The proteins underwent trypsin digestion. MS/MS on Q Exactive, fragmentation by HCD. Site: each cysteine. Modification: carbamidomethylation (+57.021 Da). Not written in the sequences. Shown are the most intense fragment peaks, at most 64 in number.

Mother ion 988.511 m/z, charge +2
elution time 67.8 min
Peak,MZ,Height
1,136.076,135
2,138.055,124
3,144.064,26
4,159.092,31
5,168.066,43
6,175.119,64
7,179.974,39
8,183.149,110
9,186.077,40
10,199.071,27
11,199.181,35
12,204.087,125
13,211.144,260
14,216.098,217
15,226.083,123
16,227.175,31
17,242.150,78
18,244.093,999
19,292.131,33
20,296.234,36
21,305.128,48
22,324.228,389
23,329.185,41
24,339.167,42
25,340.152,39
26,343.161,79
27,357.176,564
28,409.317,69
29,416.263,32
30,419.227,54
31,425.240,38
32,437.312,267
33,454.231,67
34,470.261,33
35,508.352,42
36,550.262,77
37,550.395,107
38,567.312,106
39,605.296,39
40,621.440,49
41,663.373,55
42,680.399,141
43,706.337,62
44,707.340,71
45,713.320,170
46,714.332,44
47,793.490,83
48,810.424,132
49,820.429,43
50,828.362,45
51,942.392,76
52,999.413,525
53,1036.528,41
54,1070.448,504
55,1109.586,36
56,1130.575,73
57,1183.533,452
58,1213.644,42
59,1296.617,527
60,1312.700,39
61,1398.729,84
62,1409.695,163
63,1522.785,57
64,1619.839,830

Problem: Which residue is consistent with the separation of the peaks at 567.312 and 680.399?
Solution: Observed 113.087, residue mass 113.084, matched to leucine or isoleucine (L/I).

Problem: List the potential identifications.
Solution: NEIPLIIIAGNDYGSGSSR
Probability: 0.99

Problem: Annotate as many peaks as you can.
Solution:
| m/z | ion |
|---|---|
| 136.076 | immonium Y |
| 175.119 | y1 |
| 183.149 | internal-IP-CO |
| 199.181 | internal-LI-CO |
| 211.144 | internal-IP |
| 216.098 | a2 |
| 226.083 | b2-H2O |
| 227.175 | internal-LI |
| 242.150 | internal-IAG |
| 244.093 | b2 |
| 324.228 | internal-IPL |
| 329.185 | a3 |
| 339.167 | b3-H2O |
| 340.152 | b3-NH3 |
| 357.176 | b3 |
| 437.312 | internal-IPLI |
| 454.231 | b4 |
| 550.262 | y6 |
| 550.395 | internal-PLIII |
| 567.312 | b5 |
| 663.373 | b6-NH3 |
| 680.399 | b6 |
| 713.320 | y7 |
| 810.424 | y16++ |
| 942.392 | y9 |
| 999.413 | y10 |
| 1070.448 | y11 |
| 1183.533 | y12 |
| 1296.617 | y13 |
| 1409.695 | y14 |
| 1522.785 | y15 |
| 1619.839 | y16 |

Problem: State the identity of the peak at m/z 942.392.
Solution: m/z 942.392 is labelled y9, which refers to the last 9 residues (NDYGSGSSR), charge 1+.

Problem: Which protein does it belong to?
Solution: Cytoplasmic aconitate hydratase (PSYICH_LOCUS13773, A0A9P0DBD9), residues 767 to 785.